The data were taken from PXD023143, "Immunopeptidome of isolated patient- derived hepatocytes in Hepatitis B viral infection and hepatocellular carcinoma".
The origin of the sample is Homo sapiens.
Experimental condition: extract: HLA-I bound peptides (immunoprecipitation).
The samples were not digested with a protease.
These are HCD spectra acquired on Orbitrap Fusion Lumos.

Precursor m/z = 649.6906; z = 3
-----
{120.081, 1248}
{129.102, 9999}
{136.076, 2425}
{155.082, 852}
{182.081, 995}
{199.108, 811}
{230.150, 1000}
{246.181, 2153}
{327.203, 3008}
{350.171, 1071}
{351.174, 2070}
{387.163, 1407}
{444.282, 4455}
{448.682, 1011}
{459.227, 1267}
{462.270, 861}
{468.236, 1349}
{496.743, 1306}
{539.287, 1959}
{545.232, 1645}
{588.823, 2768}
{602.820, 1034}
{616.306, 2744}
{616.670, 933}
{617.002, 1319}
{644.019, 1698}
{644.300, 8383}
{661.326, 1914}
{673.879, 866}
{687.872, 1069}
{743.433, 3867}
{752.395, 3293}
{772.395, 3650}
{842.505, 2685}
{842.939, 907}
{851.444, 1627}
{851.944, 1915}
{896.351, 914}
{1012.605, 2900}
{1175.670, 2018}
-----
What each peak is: 136.076: imm. Y, 199.108: PT internal, 230.150: TK internal, 246.181: y2, 327.203: PTK internal, 387.163: b3, 444.282: y4, 459.227: b8-H2O++, 462.270: KYGL internal, 468.236: b8++, 496.743: b9++, 545.232: b5, 602.820: b11++, 616.306: a6, 644.019: parent-NH3+++, 644.300: b6, 687.872: b13++, 743.433: y7, 752.395: b14++, 772.395: b7, 842.505: y8, 842.939: b16-NH3++, 851.444: b16++, 851.944: b16++ 13C, 1012.605: y10, 1175.670: y11
Proposed sequence: RDDTGVKYGLVGLEPTKV (prob. 0.99)
Error: +1.4 ppm; Intensity explained: 68%; From protein: SPRY domain-containing protein 4 (SPRYD4, Q8WW59); Location: 47-64; Taxon: Homo sapiens; Stretches of unproven order: R1-D3, T4-G5, G12-L13, P15-T16, K17-V18